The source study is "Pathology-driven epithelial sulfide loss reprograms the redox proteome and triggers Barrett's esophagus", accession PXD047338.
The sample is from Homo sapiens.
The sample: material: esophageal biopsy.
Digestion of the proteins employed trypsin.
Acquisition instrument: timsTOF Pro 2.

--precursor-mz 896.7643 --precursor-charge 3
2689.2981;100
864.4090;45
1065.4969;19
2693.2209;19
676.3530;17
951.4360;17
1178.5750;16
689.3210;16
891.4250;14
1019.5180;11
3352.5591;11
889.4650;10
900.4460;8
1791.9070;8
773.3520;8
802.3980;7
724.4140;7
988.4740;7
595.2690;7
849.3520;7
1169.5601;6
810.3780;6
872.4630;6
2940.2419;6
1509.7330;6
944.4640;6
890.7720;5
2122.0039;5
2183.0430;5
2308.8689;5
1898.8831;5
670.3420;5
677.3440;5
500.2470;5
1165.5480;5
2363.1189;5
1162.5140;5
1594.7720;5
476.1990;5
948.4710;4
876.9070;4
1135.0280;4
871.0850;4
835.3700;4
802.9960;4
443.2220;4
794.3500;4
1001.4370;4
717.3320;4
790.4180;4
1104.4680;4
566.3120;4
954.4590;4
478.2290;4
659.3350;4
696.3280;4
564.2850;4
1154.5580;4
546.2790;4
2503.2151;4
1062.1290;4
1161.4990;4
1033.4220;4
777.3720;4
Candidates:
#1 SSFQLLNVEYNSQLNSPATQEYR - strong
PTMs: none; Chemical formula: C117H178N32O41; Theoretical neutral mass: 2687.2827 Da; Share of listed intensity explained: 31%; Protein match: Transmembrane protease serine 11D (TMPRSS11D, O60235); Location: 52-74; Precursor neutral mass: 2687.271 Da; Order not shown by the fragments: S1-L6, E9-Q13, P17-A18, T19-R23
What each peak is: y_5 at 696.3280, y_7 +PA at 864.4090, y_8 +S at 951.4360, y_9 +N at 1065.4969, y_10 +L at 1178.5750, y_16 at 1898.8831, b_6 at 676.3530, b_7 +N at 790.4180, b_8 +V at 889.4650, y_15-H2O++ at 891.4250, b_6-NH3 at 659.3350, b_8-NH3 at 872.4630, precursor-H2O+++ at 890.7720, NSQL internal at 443.2220